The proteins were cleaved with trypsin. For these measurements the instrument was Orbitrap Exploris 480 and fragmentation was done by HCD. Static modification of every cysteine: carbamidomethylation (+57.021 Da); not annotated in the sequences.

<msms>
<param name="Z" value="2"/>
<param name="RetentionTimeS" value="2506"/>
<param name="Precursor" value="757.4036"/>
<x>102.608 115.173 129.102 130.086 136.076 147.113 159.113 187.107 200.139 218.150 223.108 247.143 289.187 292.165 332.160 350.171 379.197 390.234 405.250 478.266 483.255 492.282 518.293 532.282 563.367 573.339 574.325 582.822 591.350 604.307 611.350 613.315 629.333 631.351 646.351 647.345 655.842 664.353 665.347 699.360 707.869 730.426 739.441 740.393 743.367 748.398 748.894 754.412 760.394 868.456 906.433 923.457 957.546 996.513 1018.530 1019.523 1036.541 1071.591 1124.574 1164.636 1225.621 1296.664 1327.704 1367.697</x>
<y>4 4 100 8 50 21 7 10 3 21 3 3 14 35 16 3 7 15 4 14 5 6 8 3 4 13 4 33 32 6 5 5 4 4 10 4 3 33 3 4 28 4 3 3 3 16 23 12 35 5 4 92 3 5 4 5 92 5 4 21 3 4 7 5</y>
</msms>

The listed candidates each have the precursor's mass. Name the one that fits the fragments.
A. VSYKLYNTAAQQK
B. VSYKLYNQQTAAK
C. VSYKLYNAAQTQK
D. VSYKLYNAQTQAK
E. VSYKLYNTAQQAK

Option: B; peptide: VSYKLYNQQTAAK.

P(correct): 99%
Interpreted peaks: {"129.102": "y1-H2O", "130.086": "y1-NH3", "136.076": "imm Y", "147.113": "y1", "159.113": "a2", "187.107": "b2", "200.139": "y2-H2O", "218.150": "y2", "289.187": "y3", "292.165": "YK internal", "332.160": "b3-H2O", "350.171": "b3", "379.197": "SYK internal", "390.234": "y4", "405.250": "YKL internal", "478.266": "b4", "492.282": "SYKL internal", "518.293": "y5", "573.339": "b5-H2O", "574.325": "b5-NH3", "582.822": "y10^2+", "591.350": "b5", "604.307": "b10-H2O^2+", "613.315": "b10^2+", "646.351": "y6", "655.842": "y11-NH3^2+", "664.353": "y11^2+", "699.360": "y12-NH3^2+", "707.869": "y12^2+", "743.367": "y7-NH3", "748.398": "precursor-H2O^2+", "748.894": "precursor-NH3^2+", "754.412": "b6", "760.394": "y7", "868.456": "b7", "906.433": "y8-NH3", "923.457": "y8", "996.513": "b8", "1018.530": "y9-H2O", "1019.523": "y9-NH3", "1036.541": "y9", "1124.574": "b9", "1164.636": "y10", "1225.621": "b10", "1296.664": "b11", "1327.704": "y11", "1367.697": "b12"}
Likely co-fragmented peptide: DAEKNNLVVGTQAR (2+, m/z 757.90): y5 532.282, y6 631.351, y9 957.546, y10 1071.591